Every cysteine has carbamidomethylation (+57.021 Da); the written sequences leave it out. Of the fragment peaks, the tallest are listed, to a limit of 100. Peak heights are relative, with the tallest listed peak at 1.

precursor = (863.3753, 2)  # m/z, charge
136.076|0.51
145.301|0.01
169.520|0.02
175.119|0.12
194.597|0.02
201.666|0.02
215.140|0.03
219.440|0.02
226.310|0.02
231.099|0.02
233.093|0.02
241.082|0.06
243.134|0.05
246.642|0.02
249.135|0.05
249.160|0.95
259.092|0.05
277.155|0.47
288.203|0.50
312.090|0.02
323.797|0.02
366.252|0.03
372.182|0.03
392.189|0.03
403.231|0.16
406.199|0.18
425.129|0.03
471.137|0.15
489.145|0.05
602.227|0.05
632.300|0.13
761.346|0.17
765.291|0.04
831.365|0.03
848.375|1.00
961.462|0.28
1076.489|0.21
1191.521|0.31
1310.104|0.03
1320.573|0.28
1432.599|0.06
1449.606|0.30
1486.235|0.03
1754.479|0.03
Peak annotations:
y1 +R: 175.119
y2 +L: 288.203
y3 +D: 403.231
y5 +ND: 632.300
y6 +E: 761.346
y7 +S: 848.375
y8 +I: 961.462
y9 +D: 1076.489
y10 +D: 1191.521
y11 +E: 1320.573
y12 +E: 1449.606
b2 +YL: 277.155
b3 +E: 406.199
b6 +EDD: 765.291
a2: 249.160
internal LE-CO: 215.140
internal EE-CO: 231.099
internal EE-H2O: 241.082
internal LE: 243.134
internal EE: 259.092
internal EEDD: 489.145
immonium Y: 136.076
Peptide call: YLEEDDISENDDLR
Match confidence: confident
Modified residues: none
Precursor mass error: -1.0 ppm
Intensity explained: 89%
Bonds covered: 11 of 13
Protein match: Storkhead-box protein 1 (STOX1, Q6ZVD7)
Organism: Homo sapiens
Stretches of unproven order: Y1-L2, N10-D11

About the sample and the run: Species of origin: Homo sapiens. Fragmentation method: HCD.